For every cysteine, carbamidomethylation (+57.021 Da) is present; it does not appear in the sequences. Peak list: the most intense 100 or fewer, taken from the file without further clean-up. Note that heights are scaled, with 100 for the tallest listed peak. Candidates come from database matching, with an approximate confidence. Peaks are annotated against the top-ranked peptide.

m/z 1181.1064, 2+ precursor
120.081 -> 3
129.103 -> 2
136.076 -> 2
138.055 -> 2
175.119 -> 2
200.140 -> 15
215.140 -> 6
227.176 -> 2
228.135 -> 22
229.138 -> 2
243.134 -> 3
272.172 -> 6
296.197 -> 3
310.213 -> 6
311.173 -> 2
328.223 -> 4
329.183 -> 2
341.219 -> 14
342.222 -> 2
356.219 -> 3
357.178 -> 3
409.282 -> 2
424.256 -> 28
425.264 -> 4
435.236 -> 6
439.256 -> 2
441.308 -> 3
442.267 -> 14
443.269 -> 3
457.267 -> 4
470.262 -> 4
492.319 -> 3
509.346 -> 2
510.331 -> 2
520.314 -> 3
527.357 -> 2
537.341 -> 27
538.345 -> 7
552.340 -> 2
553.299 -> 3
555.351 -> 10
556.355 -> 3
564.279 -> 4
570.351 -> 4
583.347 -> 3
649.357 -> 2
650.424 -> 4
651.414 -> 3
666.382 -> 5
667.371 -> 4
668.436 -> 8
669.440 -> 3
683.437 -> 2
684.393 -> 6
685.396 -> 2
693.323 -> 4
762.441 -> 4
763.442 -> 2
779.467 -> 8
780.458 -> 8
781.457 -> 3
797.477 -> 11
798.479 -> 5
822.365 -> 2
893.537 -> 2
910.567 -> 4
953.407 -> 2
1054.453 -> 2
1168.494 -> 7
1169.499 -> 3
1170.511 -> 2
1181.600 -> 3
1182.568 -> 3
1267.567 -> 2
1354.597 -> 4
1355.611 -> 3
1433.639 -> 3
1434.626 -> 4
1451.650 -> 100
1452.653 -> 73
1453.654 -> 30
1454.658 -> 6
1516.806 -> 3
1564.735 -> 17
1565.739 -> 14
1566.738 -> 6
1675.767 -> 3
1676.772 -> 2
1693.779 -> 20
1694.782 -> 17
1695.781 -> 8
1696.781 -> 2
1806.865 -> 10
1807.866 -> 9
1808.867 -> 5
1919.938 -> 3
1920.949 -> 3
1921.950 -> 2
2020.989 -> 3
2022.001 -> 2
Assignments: y1 +R 175.12 | y2 +P 272.17 | y3 +Y 435.24 | y4 +E 564.28 | y5 +E 693.32 | y6 +E 822.37 | y7 +M 953.41 | y8 +T 1054.45 | y9 +N 1168.49 | y10 +V 1267.57 | y11 +S 1354.60 | y12 +P 1451.65 | y13 +L 1564.74 | y14 +E 1693.78 | y15 +I 1806.87 | y16 +L 1919.94 | y17 +T 2020.99 | b2 +NI 228.14 | b3 +L 341.22 | b4 +T 442.27 | b5 +L 555.35 | b6 +I 668.44 | b7 +E 797.48 | b8 +L 910.57 | y12-H2O 1433.64 | y12-NH3 1434.63 | y14-H2O 1675.77 | b4-H2O 424.26 | b5-H2O 537.34 | b6-H2O 650.42 | b6-NH3 651.41 | b7-H2O 779.47 | b7-NH3 780.46 | b8-NH3 893.54 | a2 200.14 | a5 527.36 | LT internal 215.14 | IL internal 227.18 | IE internal 243.13 | ILT-H2O internal 310.21 | ILT internal 328.22 | LIE internal 356.22 | ILTL internal 441.31 | TLIE internal 457.27 | imm(Y) 136.08 | b2 13C 229.14 | b3 13C 342.22 | b4-H2O 13C 425.26 | b4 13C 443.27 | b5-H2O 13C 538.35 | b5 13C 556.36 | b6 13C 669.44 | b7-NH3 13C 781.46 | b7 13C 798.48 | y9 13C 1169.50 | y9 13C2 1170.51 | y11 13C 1355.61 | y12 13C 1452.65 | y12 13C2 1453.65 | y12 13C3 1454.66 | y13 13C 1565.74 | y13 13C2 1566.74 | y14-H2O 13C 1676.77 | y14 13C 1694.78 | y14 13C2 1695.78 | y14 13C3 1696.78 | y15 13C 1807.87 | y15 13C2 1808.87 | y16 13C 1920.95 | y16 13C2 1921.95 | y17 13C 2022.00
Peptide: NILTLIELPSVNTMEEEYPR
Conf.: 99%
Could also be: none
PTMs: none | Chemical formula: C104H169N25O35S | Monoisotopic mass: 2360.1934 Da | Mass error: +2.1 ppm | Explained intensity: 89% | Bond coverage: 18 of 19 | Protein match: Serine/threonine-protein kinase SMG1 (SMG1, Q96Q15) | Stretches of unproven order: N1-I2

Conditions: The sample was sourced from Homo sapiens. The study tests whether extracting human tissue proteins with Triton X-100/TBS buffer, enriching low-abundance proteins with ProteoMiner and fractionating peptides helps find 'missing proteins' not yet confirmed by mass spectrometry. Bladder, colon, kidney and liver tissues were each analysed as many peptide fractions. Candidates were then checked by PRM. Experimental condition: material: bladder tissue; method: LC-MS/MS, Q Exactive HF. The proteins underwent trypsin digestion. Peptide fragmentation: HCD.